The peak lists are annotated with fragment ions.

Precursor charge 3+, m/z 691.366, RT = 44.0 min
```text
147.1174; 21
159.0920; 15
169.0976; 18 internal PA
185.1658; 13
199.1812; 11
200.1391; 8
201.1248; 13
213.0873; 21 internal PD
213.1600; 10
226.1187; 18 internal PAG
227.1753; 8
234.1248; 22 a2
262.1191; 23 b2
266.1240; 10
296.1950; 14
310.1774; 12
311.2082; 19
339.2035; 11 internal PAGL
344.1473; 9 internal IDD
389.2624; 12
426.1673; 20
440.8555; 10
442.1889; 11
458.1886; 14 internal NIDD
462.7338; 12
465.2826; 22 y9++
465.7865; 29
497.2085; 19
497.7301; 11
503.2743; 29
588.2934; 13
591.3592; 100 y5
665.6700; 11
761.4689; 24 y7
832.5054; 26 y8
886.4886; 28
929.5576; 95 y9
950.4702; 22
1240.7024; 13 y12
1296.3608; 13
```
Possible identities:
* NFNIDDLPDVPAGLPPHLK | 90%
PTMs: none; Monoisotopic mass: 2071.0738 Da; Bond coverage: 6 of 18; Order taken from the database: N1-F2, N3-L7, P8-V10, G13-L14, P15-K19

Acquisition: Species of origin: Arabidopsis thaliana. Proteolysis was carried out with trypsin.